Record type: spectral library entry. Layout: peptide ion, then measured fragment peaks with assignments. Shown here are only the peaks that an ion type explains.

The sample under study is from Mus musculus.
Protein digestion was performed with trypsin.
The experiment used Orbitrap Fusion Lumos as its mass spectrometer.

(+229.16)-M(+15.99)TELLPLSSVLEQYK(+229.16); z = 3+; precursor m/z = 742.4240
136.076|14 Imm-Y
183.149|29 int LP-CO
187.108|2 int SV
211.144|18 int LP
215.139|4 int EL-CO
230.171|36 whole tag
240.098|3 int EQ-H2O
243.134|5 int EL
258.109|4 int EQ
280.166|16 int PLS-H2O
298.177|7 int PLS
376.276|56 y1
377.206|5 b1
539.340|43 y2
543.299|16 b3-CH4SO
607.297|27 b3
649.388|3 y3-H2O
650.373|9 y3-NH3
656.383|29 b4-CH4SO
667.399|23 y3
692.386|6 a4
720.381|64 b4
769.467|29 b5-CH4SO
778.432|6 y4-H2O
796.441|22 y4
805.472|3 a5
815.455|5 b5-H2O
833.465|100 b5
892.503|3 y5-NH3
909.526|24 y5
1008.592|3 y6
1199.655|6 b9-H2O
Confidence in the match: 99%